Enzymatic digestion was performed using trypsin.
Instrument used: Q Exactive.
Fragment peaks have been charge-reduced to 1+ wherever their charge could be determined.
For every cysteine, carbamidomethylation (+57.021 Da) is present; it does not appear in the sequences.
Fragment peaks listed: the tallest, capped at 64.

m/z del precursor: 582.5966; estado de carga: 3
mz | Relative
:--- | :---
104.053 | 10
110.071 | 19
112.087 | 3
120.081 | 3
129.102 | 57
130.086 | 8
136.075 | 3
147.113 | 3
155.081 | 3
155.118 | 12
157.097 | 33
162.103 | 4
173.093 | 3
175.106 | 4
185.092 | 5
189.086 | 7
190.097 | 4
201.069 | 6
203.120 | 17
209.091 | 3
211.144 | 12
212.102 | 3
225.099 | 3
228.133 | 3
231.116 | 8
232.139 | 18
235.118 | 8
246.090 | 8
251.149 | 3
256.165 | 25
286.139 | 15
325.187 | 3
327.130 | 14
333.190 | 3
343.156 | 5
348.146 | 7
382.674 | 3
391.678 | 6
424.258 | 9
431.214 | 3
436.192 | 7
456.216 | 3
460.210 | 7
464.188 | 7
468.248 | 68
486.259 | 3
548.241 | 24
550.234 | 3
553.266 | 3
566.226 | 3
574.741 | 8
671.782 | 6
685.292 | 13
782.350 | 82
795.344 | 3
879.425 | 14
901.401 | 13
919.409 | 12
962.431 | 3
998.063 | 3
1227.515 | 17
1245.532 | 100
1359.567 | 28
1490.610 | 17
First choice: no confident match
Measured neutral mass: 1744.768 Da